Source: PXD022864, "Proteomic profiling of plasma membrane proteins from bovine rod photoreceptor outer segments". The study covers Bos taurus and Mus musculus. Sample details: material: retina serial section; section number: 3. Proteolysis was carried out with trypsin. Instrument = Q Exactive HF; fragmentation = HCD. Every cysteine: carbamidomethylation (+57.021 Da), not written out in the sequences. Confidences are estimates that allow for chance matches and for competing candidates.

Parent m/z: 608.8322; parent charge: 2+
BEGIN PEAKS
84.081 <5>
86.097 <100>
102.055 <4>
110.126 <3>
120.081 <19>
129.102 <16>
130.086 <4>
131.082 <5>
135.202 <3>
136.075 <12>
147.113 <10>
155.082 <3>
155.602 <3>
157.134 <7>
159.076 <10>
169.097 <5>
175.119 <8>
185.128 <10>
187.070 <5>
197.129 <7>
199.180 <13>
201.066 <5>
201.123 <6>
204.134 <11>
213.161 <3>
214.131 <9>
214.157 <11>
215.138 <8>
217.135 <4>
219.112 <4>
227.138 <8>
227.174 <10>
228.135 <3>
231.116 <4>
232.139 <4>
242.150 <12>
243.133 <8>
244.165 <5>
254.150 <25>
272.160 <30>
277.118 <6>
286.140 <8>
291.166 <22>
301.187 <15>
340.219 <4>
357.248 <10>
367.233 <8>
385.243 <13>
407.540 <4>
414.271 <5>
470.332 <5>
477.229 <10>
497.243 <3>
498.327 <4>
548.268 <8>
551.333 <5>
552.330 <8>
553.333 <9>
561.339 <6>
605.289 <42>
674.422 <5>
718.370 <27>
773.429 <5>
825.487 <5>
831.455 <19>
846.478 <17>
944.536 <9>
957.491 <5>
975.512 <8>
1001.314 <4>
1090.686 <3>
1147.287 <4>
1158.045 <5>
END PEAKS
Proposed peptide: GALEGDLFIGPK
Probability correct: 50%
Competing matches: GALEGDIFIGPK, probability 50%
These differ only by I and L, which have the same mass.
Neutral mass: 1215.650 Da
Peak annotations for the first candidate: {"y1": 147.113, "y2": 244.165, "y3": 301.187, "y4": 414.271, "y5": 561.339, "y6": 674.422, "y8": 846.478, "y9": 975.512, "b3": 242.150, "y1-18": 129.102, "y1-17": 130.086, "y2-17": 227.138, "a3": 214.157, "internal-GDL": 286.140, "K-17 immonium": 84.081, "L/I immonium": 86.097, "E immonium": 102.055, "F immonium": 120.081}